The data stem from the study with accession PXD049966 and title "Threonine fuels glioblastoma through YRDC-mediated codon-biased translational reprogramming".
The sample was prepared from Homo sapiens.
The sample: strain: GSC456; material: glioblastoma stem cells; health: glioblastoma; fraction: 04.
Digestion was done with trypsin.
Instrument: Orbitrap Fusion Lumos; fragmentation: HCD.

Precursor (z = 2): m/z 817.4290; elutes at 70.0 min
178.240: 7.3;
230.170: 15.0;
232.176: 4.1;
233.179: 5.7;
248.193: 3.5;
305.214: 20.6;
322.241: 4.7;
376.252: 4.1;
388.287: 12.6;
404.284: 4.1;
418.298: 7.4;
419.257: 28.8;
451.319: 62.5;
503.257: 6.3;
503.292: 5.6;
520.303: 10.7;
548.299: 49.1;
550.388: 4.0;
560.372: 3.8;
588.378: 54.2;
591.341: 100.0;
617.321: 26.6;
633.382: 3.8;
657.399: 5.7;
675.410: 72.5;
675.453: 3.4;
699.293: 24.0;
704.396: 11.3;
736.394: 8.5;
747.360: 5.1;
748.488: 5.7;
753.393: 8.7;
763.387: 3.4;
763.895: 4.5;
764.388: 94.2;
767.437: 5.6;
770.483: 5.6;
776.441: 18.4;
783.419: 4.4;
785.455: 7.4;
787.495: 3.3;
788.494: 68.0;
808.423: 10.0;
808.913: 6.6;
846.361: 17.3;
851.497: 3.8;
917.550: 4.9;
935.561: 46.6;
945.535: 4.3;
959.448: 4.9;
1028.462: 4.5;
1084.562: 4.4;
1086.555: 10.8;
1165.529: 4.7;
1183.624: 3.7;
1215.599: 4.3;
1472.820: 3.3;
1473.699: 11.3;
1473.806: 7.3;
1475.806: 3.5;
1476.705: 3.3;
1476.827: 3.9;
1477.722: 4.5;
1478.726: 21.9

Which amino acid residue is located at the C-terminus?
That is lysine (K).

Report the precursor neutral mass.
It is 1632.843 Da, since (m/z − 1.00728) × 2 gives that value.

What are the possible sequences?
[TMTpro]-NEC[Trioxidation]FLSHK[TMTpro]
ID confidence: high

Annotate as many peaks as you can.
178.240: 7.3 unassigned;
230.170: 15.0 unassigned;
232.176: 4.1 unassigned;
233.179: 5.7 unassigned;
248.193: 3.5 unassigned;
305.214: 20.6 whole tag;
322.241: 4.7 unassigned;
376.252: 4.1 unassigned;
388.287: 12.6 unassigned;
404.284: 4.1 unassigned;
418.298: 7.4 unassigned;
419.257: 28.8 b1;
451.319: 62.5 y1;
503.257: 6.3 unassigned;
503.292: 5.6 unassigned;
520.303: 10.7 a2;
548.299: 49.1 b2;
550.388: 4.0 unassigned;
560.372: 3.8 unassigned;
588.378: 54.2 y2;
591.341: 100.0 unassigned;
617.321: 26.6 unassigned;
633.382: 3.8 unassigned;
657.399: 5.7 y3-H2O;
675.410: 72.5 y3;
675.453: 3.4 unassigned;
699.293: 24.0 b3;
704.396: 11.3 unassigned;
736.394: 8.5 unassigned;
747.360: 5.1 unassigned;
748.488: 5.7 unassigned;
753.393: 8.7 unassigned;
763.387: 3.4 unassigned;
763.895: 4.5 unassigned;
764.388: 94.2 unassigned;
767.437: 5.6 unassigned;
770.483: 5.6 y4-H2O;
776.441: 18.4 unassigned;
783.419: 4.4 unassigned;
785.455: 7.4 unassigned;
787.495: 3.3 unassigned;
788.494: 68.0 y4;
808.423: 10.0 precursor-H2O(2+);
808.913: 6.6 precursor-NH3(2+);
846.361: 17.3 b4;
851.497: 3.8 unassigned;
917.550: 4.9 y5-H2O;
935.561: 46.6 y5;
945.535: 4.3 unassigned;
959.448: 4.9 b5;
1028.462: 4.5 b6-H2O;
1084.562: 4.4 unassigned;
1086.555: 10.8 y6;
1165.529: 4.7 b7-H2O;
1183.624: 3.7 unassigned;
1215.599: 4.3 y7;
1472.820: 3.3 unassigned;
1473.699: 11.3 unassigned;
1473.806: 7.3 unassigned;
1475.806: 3.5 unassigned;
1476.705: 3.3 unassigned;
1476.827: 3.9 unassigned;
1477.722: 4.5 unassigned;
1478.726: 21.9 unassigned

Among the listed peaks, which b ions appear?
b1, b2, b3, b4 and b5.

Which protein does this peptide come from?
Albumin (ALB, P02769, Bos taurus), residues 123 to 130.

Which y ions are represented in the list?
y1, y2, y3, y4, y5, y6 and y7.